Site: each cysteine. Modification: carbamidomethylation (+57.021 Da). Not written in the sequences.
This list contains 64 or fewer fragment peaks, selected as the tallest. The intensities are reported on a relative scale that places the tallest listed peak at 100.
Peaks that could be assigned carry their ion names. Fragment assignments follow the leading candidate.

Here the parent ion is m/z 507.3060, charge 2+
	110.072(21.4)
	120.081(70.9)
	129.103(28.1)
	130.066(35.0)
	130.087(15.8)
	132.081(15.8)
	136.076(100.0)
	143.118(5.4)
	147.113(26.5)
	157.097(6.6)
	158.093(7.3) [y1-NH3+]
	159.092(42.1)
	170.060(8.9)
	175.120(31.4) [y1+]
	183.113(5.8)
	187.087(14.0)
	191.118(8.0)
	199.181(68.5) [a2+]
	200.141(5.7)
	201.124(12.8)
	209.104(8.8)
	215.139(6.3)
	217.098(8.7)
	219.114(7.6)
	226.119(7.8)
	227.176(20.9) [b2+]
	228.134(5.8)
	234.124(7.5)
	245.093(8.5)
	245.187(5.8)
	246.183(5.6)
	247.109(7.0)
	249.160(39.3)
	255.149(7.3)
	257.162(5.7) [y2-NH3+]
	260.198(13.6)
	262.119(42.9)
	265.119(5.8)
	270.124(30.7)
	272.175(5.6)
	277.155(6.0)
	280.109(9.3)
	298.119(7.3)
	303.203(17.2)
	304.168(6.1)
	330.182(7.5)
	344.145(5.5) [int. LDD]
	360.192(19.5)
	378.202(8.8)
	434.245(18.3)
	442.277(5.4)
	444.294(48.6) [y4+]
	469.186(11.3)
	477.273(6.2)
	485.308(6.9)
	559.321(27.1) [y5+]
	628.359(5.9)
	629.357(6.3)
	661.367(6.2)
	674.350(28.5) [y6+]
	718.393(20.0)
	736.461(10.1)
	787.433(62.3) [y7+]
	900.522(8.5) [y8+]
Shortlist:
1. LLLDDLGVR	0.99
Elemental formula: C45H80N12O14; Monoisotopic mass: 1012.5917 Da; Backbone bonds with an ion: 6 of 8; Species: Neurospora crassa; Observed mass: 1012.597 Da; Order not fixed by the main ion series: L6-V8

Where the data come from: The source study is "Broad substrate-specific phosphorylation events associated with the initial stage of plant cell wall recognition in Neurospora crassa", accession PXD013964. The sample originates from Neurospora crassa. Conditions of this sample: strain: FGSC 2489; genotype: wild type; medium: Vogel's salts, pre-grown on 2% sucrose; treatment: D-xylose; dose: 2 mM; time: 2 minute. The peptides come from proteins digested with trypsin. Spectra from Q Exactive.